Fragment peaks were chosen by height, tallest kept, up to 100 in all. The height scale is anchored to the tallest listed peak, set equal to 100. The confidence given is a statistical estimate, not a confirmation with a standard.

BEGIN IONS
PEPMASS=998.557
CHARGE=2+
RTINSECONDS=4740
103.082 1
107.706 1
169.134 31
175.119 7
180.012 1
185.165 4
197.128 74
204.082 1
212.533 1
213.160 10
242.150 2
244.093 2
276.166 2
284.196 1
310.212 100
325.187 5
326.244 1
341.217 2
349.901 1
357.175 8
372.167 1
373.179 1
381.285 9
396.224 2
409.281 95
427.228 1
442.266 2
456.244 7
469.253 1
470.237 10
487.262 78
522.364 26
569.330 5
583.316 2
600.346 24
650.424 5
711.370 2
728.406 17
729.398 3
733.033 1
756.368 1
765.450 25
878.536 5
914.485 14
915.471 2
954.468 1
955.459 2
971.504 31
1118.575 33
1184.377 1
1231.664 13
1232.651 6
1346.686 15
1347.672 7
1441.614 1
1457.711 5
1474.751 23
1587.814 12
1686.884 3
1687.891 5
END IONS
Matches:
* (+26)-AVIVIQDIFGWQLPNTR (prob. 0.90)
Calculated monoisotopic mass: 1995.0942 Da
Matched intensity: 94%
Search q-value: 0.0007
From protein: Carboxymethylenebutenolidase homolog (CMBL, Q96DG6)
Position in protein: 44-60
Order not fixed by the main ion series: A1-V2, P14-N15
Fragment matches: a(2) (169.134), y(1) (175.119), int VI-28 (185.165), b(2) (197.128), int VI (213.160), int IQ (242.150), int QD (244.093), y(2) (276.166), b(3) (310.212), int LPN (325.187), int IVI (326.244), int VIQ (341.217), int IQD (357.175), int GWQ (372.167), y(3)-17 (373.179), a(4) (381.285), b(4) (409.281), int VIQD (456.244), y(4)-18 (469.253), y(4)-17 (470.237), y(4) (487.262), b(5) (522.364), y(5)-17 (583.316), y(5) (600.346), b(6) (650.424), y(6) (728.406), b(7) (765.450), b(8) (878.536), y(7) (914.485), y(8) (971.504), y(9) (1118.575), y(10) (1231.664), y(11) (1346.686), y(12)-17 (1457.711), y(12) (1474.751), y(13) (1587.814), y(14) (1686.884), y(14) isotope (1687.891)

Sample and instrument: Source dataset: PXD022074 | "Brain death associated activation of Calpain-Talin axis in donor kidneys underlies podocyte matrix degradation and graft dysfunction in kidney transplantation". Sample organism: Homo sapiens. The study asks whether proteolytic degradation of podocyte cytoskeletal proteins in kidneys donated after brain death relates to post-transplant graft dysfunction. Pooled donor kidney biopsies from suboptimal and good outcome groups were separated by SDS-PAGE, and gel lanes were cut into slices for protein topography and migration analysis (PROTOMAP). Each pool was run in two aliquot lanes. Conditions of this sample: run type: fraction series; material: kidney cortex biopsy, pooled; fraction: gel slice 19. Peptides were produced with trypsin as the protease. For these measurements the instrument was Q Exactive HF.